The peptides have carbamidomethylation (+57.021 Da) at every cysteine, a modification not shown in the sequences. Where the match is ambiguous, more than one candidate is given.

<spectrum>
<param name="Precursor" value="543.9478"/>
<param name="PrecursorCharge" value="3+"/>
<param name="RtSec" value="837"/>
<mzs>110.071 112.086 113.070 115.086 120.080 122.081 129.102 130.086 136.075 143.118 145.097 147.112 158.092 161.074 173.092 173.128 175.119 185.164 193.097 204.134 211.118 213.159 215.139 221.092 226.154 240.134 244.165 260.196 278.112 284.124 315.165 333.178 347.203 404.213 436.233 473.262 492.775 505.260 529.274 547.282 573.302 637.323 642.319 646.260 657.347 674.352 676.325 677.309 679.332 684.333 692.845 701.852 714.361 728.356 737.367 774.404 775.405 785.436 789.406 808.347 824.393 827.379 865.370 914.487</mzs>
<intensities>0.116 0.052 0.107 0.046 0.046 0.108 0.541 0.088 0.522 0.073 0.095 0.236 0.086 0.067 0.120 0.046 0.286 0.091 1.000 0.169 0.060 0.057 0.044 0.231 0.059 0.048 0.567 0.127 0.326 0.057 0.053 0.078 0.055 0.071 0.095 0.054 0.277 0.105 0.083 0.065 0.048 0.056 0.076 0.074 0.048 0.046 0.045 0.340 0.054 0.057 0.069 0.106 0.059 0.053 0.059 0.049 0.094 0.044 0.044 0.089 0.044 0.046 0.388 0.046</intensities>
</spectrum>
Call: AREQAERLEAETAR
How sure: 0.99
Backbone bonds with an ion: 10 of 13; Observed mass: 1628.822 Da; Residues whose order the peaks leave open: A1-R2, A5-E6, A10-E11
Fragment annotation: 175.119 (y1); 347.203 (y3); 547.282 (y5); 676.325 (y6); 789.406 (y7); 473.262 (y8(2+)); 573.302 (y10(2+)); 637.323 (y11(2+)); 701.852 (y12(2+)); 642.319 (b11(2+)); 692.845 (b12(2+)); 728.356 (b13(2+)); 158.092 (y1-NH3); 529.274 (y5-H2O); 211.118 (b2-NH3); 824.393 (b7-NH3); 684.333 (b12-NH3(2+)); 112.086 (imm. R-NH3)
Looks chimeric with: GYGMGDTAEGK/2 at m/z 543.23, with 147.112 (y1); 204.134 (y2); 221.092 (b2); 278.112 (b3); 333.178 (y3); 404.213 (y4); 505.260 (y5); 677.309 (y7); 808.347 (y8); 865.370 (y9)

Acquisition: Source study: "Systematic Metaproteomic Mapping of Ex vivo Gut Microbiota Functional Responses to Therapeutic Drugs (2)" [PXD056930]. Conditions of this sample: organism: human gut metagenome; material: feces (ex vivo cultured gut microbiota). Proteins were subjected to digestion with trypsin. Mass spectrometer: Orbitrap Exploris 480. Fragmentation method: HCD.